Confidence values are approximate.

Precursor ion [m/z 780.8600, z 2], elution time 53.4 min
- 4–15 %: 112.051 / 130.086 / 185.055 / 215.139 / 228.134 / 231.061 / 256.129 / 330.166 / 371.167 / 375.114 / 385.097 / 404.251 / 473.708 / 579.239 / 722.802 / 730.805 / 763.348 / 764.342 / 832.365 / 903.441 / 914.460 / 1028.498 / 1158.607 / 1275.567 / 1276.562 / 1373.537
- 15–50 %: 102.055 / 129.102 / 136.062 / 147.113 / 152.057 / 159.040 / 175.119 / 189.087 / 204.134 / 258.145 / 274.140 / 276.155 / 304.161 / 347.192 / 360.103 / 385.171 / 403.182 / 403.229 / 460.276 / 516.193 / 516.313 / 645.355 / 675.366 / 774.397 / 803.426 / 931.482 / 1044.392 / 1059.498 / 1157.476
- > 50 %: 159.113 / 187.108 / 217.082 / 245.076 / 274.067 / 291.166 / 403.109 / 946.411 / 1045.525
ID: (+43.01)-DDEINQQSQLAEK
P(correct): 99%
Monoisotopic mass: 1559.7063 Da
Species: Homo sapiens
Observed mass: 1559.705 Da
Order not fixed by the main ion series: S8-Q9
Labelled peaks: 403.11: b3, 1045.53: y9, 274.07: b2, 675.37: y6, 347.19: y3, 147.11: y1, 803.43: y7, 276.16: y2, 159.04: b1, 931.48: y8, 460.28: y4, 102.06: Imm-E, 258.15: y2-H2O, 129.10: y1-H2O, 516.19: b4, 914.46: y8-NH3, 1028.50: y9-NH3, 385.10: b3-H2O, 1158.61: y10, 375.11: a3, 130.09: y1-NH3, 330.17: y3-NH3, 371.17: int(NQQ)

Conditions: The sample derives from Homo sapiens. Metastatic castration resistant prostate cancer tissues obtained at rapid autopsy were profiled by phosphoproteomics and integrated with mutational and transcriptomic data to infer activated kinases and signaling networks per patient. Patient pathway profiles were compared with prostate cancer cell lines such as 22Rv1. The sample: method: Q Exactive. The proteins underwent trypsin digestion. Fragmented by HCD.